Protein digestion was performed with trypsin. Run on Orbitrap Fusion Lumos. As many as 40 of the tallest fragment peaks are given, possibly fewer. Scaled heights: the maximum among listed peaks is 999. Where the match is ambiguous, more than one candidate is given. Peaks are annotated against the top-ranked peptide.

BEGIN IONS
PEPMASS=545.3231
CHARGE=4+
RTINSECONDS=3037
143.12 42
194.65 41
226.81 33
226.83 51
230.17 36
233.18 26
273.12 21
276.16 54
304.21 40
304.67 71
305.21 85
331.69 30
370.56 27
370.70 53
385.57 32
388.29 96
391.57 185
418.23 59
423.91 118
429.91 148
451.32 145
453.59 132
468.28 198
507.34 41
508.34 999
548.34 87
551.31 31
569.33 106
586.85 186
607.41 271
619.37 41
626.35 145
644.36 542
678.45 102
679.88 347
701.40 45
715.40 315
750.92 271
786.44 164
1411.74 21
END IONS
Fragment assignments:
451.32,y1+ +K(tmtpro)
508.34,y2+ +G
607.41,y3+ +V
304.21,y3++
678.45,y4+ +A
468.28,b1+ +(tmtpro)-Y
569.33,b2+ +T
626.35,b3+ +G
586.85,b5++ +NK(tmtpro)
644.36,b6++ +D
679.88,b7++ +A
715.40,b8++ +A
750.92,b9++ +A
786.44,b10++ +A
551.31,b2-H2O+
273.12,internal-TGN
548.34,internal-K(tmtpro)D
619.37,internal-K(tmtpro)DA
305.21,whole tag
Call: (tmtpro)-YTGNK(tmtpro)DAAAAVGK(tmtpro)
Confidence in the match: 0.99
Calculated monoisotopic mass: 2177.2626 Da
Explained intensity: 75%
Bond coverage: 11 of 12